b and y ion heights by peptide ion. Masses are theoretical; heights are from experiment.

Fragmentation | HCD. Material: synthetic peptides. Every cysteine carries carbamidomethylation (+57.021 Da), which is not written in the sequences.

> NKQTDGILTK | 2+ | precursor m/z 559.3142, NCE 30
147.113 30 = y1+
243.145 34 = b2+
248.160 40 = y2+
361.245 24 = y3+
371.204 24 = b3+
531.350 30 = y5+
587.278 8 = b5+
646.377 16 = y6+
747.425 64 = y7+
757.384 12 = b7+
870.468 10 = b8+
875.483 100 = y8+

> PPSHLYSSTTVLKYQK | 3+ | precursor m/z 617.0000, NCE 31
147.113 100 = y1+
195.113 10 = b2+
266.648 10 = b5++
275.171 20 = y2+
340.211 10 = y5++
348.179 15 = b6++
389.745 10 = y6++
391.695 30 = b7++
419.204 35 = b4+
438.235 40 = y3+
440.269 15 = y7++
532.288 30 = b5+
534.308 10 = y9++
536.259 15 = b10++
566.330 55 = y4+
659.356 10 = y11++
679.414 75 = y5+
695.351 20 = b6+
778.482 40 = y6+
782.383 15 = b7+
787.914 10 = b14++
827.944 10 = y14++
851.944 10 = b15++
869.415 20 = b8+
876.470 25 = y15++
879.530 35 = y7+
970.463 10 = b9+
980.578 10 = y8+
1067.609 10 = y9+
1071.510 15 = b10+
1154.642 10 = y10+
1170.579 10 = b11+
1283.663 10 = b12+
1317.705 10 = y11+

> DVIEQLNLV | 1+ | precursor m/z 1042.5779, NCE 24
215.103 3 = b2+
328.187 8 = b3+
345.213 1 = y3+
457.229 10 = b4+
458.297 3 = y4+
585.288 28 = b5+
586.356 9 = y5+
698.372 49 = b6+
715.398 7 = y6+
812.415 30 = b7+
828.483 5 = y7+
925.499 100 = b8+

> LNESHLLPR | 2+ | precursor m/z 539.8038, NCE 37
175.119 47 = y1+
228.134 39 = b2+
272.172 100 = y2+
318.203 39 = y5++
357.177 9 = b3+
361.719 25 = y6++
385.256 63 = y3+
426.240 3 = y7++
483.262 21 = y8++
498.340 85 = y4+
581.268 13 = b5+
635.399 59 = y5+
694.352 15 = b6+
722.431 68 = y6+
807.436 3 = b7+
851.473 56 = y7+
965.516 29 = y8+

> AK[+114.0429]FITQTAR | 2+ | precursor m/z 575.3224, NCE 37
175.119 12 = y1+
246.156 3 = y2+
314.182 7 = b2+
347.204 6 = y3+
461.251 6 = b3+
475.262 6 = y4+
539.804 1 = y8++
576.310 31 = y5+
689.394 40 = y6+
836.462 100 = y7+